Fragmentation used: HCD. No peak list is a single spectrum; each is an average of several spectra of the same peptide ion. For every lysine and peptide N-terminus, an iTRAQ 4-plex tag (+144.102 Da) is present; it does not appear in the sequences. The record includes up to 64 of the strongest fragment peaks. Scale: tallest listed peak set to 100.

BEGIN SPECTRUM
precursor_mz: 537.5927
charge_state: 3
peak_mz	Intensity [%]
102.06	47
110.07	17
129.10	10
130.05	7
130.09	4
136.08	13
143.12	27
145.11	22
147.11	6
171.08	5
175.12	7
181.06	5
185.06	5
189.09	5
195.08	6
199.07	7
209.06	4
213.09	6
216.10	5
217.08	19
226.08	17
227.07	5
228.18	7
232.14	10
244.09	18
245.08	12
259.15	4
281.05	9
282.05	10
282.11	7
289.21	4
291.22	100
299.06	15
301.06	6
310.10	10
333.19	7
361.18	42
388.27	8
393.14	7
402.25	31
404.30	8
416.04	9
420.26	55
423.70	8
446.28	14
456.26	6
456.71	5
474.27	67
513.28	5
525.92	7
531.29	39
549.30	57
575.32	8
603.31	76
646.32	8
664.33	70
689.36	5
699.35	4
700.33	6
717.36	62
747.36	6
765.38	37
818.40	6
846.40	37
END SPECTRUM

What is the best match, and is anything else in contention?
1. SELENETDEEK, probability 99%

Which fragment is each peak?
[(102.06, "imm E"), (145.11, "intact tag"), (189.09, "internal TD-CO"), (199.07, "internal TD-H2O"), (216.10, "internal EN-CO"), (217.08, "internal TD"), (226.08, "internal EN-H2O"), (227.07, "internal DE-H2O"), (232.14, "b1"), (244.09, "internal EN"), (245.08, "internal DE"), (291.22, "y1"), (333.19, "a2"), (361.18, "b2"), (402.25, "y2-H2O"), (420.26, "y2"), (446.28, "a3"), (456.26, "b3-H2O"), (474.27, "b3"), (531.29, "y3-H2O"), (549.30, "y3"), (575.32, "a4"), (603.31, "b4"), (646.32, "y4-H2O"), (664.33, "y4"), (689.36, "a5"), (699.35, "b5-H2O"), (700.33, "b5-NH3"), (717.36, "b5"), (747.36, "y5-H2O"), (765.38, "y5"), (818.40, "a6"), (846.40, "b6")]

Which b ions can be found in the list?
b1, b2, b3, b4, b5 and b6.

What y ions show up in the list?
y1, y2, y3, y4 and y5.